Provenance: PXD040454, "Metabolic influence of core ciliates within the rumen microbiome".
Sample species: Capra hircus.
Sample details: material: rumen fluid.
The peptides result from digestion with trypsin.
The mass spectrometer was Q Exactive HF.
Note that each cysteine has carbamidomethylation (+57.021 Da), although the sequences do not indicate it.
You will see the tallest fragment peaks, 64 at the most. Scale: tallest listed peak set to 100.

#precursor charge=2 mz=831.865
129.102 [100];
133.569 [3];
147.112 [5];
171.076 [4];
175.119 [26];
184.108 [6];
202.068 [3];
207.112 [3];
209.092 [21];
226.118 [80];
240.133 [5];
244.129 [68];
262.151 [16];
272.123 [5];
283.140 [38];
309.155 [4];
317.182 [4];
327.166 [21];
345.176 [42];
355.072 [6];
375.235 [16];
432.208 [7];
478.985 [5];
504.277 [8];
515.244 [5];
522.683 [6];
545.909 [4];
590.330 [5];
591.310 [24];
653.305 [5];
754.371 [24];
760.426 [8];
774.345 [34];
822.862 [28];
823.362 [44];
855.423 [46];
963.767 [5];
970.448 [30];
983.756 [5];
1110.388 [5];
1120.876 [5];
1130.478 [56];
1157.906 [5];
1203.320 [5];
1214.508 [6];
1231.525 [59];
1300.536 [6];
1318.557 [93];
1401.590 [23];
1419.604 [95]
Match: DKTSTCDTYSELSR
Match confidence: high
Close rivals: nothing close
Modified residues: only the fixed ones | Formula: C66H107N19O29S | Calculated monoisotopic mass: 1661.7203 Da | Intensity explained: 73% | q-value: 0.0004 | From protein: VWFD domain-containing protein (A0A8C2NQE2) | Location: 232-245 | Protein's organism: Capra hircus | Order taken from the database: D1-K2
Annotation: 175.119: y1, 226.118: b2-H2O, 244.129: b2, 262.151: y2, 317.182: a3, 327.166: b3-H2O, 345.176: b3, 375.235: y3, 432.208: b4, 504.277: y4, 515.244: b5-H2O, 591.310: y5, 754.371: y6, 822.862: precursor-H2O++, 823.362: precursor-H2O++ isotope, 855.423: y7, 970.448: y8, 1130.478: y9, 1214.508: y10-NH3, 1231.525: y10, 1300.536: y11-H2O, 1318.557: y11, 1401.590: b12, 1419.604: y12